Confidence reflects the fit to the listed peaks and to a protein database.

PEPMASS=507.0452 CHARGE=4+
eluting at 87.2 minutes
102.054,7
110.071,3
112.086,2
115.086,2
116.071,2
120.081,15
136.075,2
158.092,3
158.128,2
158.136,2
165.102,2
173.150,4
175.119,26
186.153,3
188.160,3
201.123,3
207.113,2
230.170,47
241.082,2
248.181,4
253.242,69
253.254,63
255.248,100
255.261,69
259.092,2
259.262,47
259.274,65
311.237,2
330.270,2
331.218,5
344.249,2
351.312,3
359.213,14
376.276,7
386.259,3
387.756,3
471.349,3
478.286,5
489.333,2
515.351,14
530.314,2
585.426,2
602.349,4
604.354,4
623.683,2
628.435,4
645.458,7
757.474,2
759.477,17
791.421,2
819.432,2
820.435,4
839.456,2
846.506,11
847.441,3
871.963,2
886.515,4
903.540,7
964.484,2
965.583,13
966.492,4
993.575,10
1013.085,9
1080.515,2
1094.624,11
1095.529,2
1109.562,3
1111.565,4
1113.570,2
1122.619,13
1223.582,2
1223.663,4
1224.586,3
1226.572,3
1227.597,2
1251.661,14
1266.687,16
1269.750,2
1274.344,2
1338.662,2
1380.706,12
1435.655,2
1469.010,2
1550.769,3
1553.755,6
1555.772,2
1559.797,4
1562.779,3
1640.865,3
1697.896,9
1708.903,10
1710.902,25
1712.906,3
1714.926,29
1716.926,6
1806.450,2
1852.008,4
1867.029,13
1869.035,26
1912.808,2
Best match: (tmt)-GK(tmt)DSFEEELK(tmt)R
Assignment confidence: 99%
PTMs: a TMT 6/10/11-plex tag on the N-terminus, a TMT 6/10/11-plex tag on K2 and a TMT 6/10/11-plex tag on K10 | Molecular formula: C81[13C]12H152N19[15N]3O27 | Theoretical neutral mass: 2024.1511 Da | Error: +0.3 ppm | Share of listed intensity explained: 28% | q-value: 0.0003 | From protein: Large ribosomal subunit protein mL50 (MGAL_10B078119, A0A8B6G1T4) | Protein positions: 37-47 | Taxon: Mytilus galloprovincialis
Assignments: 102.054 -> immonium E | 112.086 -> immonium R-NH3 | 120.081 -> immonium F | 158.092 -> y1-NH3+ | 175.119 -> y1+ | 230.170 -> tag ion | 387.756 -> y4++ | 515.351 -> y2-NH3+ | 628.435 -> y3-NH3+ | 645.458 -> y3+ | 757.474 -> y4-NH3+ | 759.477 -> b3+ | 846.506 -> b4+ | 886.515 -> y5-NH3+ | 903.540 -> y5+ | 965.583 -> a5+ | 993.575 -> b5+ | 1013.085 -> parent++ | 1094.624 -> a6+ | 1122.619 -> b6+ | 1223.663 -> a7+ | 1251.661 -> b7+ | 1266.687 -> y8+ | 1380.706 -> b8+

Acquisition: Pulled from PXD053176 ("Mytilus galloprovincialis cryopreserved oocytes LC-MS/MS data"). organism=Mytilus galloprovincialis. The sample: material: oocytes; multiplexed conditions: seawater control, DMSO 1.5 M, ethylene glycol 1.5 M, each cryoprotectant with flash freezing or monitored slow freezing; fraction: 4. The protease used was trypsin. Data acquired on LTQ Orbitrap Elite.